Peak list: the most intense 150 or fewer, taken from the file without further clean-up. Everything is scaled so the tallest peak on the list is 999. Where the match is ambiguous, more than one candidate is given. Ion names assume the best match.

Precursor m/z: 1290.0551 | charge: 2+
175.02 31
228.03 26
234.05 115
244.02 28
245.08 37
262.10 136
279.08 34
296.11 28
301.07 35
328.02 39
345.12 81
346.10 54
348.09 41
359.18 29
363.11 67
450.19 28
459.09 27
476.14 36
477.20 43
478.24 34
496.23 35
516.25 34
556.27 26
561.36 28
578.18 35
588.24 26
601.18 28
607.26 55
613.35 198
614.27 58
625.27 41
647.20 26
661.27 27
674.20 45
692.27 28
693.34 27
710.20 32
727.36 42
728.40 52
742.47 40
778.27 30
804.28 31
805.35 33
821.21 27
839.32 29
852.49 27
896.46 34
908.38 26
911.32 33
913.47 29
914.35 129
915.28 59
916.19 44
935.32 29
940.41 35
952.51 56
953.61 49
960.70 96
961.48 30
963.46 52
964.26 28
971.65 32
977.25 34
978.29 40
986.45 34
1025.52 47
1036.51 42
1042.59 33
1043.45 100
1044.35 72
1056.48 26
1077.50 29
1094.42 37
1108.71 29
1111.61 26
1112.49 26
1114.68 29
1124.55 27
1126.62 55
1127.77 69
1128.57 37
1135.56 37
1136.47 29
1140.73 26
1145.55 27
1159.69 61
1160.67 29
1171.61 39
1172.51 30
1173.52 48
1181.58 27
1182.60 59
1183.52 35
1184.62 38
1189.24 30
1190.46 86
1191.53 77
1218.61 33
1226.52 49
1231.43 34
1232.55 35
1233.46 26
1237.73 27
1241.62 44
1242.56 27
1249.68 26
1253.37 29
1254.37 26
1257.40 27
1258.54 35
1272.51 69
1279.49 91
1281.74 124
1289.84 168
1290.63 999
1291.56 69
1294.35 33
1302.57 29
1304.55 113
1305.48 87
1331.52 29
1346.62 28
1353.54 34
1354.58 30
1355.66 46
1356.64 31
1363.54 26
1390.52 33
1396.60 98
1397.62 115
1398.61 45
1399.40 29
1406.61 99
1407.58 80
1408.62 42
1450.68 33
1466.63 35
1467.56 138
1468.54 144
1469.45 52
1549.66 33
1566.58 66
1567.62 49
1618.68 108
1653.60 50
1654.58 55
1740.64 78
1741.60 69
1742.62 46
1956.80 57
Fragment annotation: y4 613.35; y11 iso1 1468.54; y11 1467.56; b2 262.10; y7 914.35; a2 234.05; y10 1304.55; y8 1043.45; y10 iso1 1305.48; y9 1190.46; b3-H2O 345.12; y14 1740.64; y9 iso1 1191.53; y8 iso1 1044.35; y14 iso1 1741.60; b3 363.11; y12 1566.58; y19²⁺ 1159.69; y7 iso1 915.28; y4 iso1 614.27; y13 iso1 1654.58; y5 728.40; y13 1653.60; y12 iso1 1567.62; b4-NH3 477.20; b10-H2O 1094.42; b2-NH3 245.08; b4-H2O 476.14; y12-NH3 1549.66; b6 710.20; b7 839.32; b6-H2O 692.27; y3 450.19; b2-H2O 244.02; b7-H2O 821.21; b11-H2O 1257.40; b8-H2O 908.38
Top hit: NFTMDTESSVYNFEGEDYR[Label:13C(6)15N(4)]EK[Label:13C(6)15N(2)]
Conf.: 0.99
Molecular formula: C98[13C]12H157N21[15N]6O42S
Calculated mass: 2578.0925 Da
Precursor error: +1.2 ppm
Matched intensity: 31%
Cleavages seen: 14 of 20
Protein: SWI/SNF-related matrix-associated actin-dependent regulator of chromatin subfamily A member 5 (SMARCA5, O60264)
Protein positions: 702-722
Protein's organism: Homo sapiens
Neutral mass: 2578.096 Da
Order not fixed by the main ion series: N1-F2, M4-T6, G15-E16, R19-K21

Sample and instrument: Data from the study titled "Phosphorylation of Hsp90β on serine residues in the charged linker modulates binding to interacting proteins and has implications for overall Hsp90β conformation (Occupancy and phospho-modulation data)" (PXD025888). The specimen is from Homo sapiens. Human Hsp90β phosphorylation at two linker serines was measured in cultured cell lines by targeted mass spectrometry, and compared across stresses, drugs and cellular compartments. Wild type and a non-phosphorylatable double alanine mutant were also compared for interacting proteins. Which instrument? Orbitrap Fusion. Fragment masses are of low resolution, good to about 0.5 m/z.